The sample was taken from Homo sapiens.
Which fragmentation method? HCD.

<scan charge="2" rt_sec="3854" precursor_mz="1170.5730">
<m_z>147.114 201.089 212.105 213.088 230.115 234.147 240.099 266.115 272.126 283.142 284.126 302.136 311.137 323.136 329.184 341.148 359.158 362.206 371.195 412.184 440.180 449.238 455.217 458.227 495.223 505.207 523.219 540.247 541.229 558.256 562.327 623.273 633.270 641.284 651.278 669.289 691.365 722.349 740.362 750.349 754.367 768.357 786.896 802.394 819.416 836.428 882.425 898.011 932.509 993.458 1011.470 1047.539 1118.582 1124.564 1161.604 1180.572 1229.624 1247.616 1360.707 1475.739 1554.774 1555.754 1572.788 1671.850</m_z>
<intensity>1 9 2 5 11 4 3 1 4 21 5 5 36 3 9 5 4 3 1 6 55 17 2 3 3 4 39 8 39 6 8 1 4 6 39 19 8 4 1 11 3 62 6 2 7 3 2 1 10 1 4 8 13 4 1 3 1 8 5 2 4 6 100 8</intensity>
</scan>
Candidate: (pyro)-QGAAETQVPDLEADLQELSQSK - 99%
Formula: C98H158N26O40
Calculated mass: 2339.1129 Da
Precursor error: +7.9 ppm
Bond coverage: 18 of 21
Source protein: X antigen family member 3 (XAGE3, Q8WTP9)
Protein positions: 56-77
Measured neutral mass: 2339.131 Da
Stretches of unproven order: Q1-A3, L15-Q16
Assigned peaks:
m/z 147.114: y1
m/z 234.147: y2
m/z 362.206: y3
m/z 449.238: y4
m/z 562.327: y5
m/z 691.365: y6
m/z 932.509: y8
m/z 1047.539: y9
m/z 1118.582: y10
m/z 1247.616: y11
m/z 1360.707: y12
m/z 1475.739: y13
m/z 1572.788: y14
m/z 786.896: y14++
m/z 1671.850: y15
m/z 836.428: y15++
m/z 240.099: b3
m/z 311.137: b4
m/z 440.180: b5
m/z 541.229: b6
m/z 669.289: b7
m/z 768.357: b8
m/z 802.394: y7-NH3
m/z 1554.774: y14-H2O
m/z 1555.754: y14-NH3
m/z 523.219: b6-H2O
m/z 651.278: b7-H2O
m/z 750.349: b8-H2O
m/z 212.105: a3
m/z 283.142: a4
m/z 412.184: a5
m/z 740.362: a8
m/z 201.089: int. AE
m/z 213.088: int. PD
m/z 230.115: int. TQ
m/z 272.126: int. AAE
m/z 284.126: int. AET-H2O
m/z 302.136: int. AET
m/z 329.184: int. TQV
m/z 341.148: int. ETQ-H2O
m/z 359.158: int. ETQ
m/z 371.195: int. LQE
m/z 455.217: int. PDLE
m/z 458.227: int. ETQV
m/z 641.284: int. PDLEAD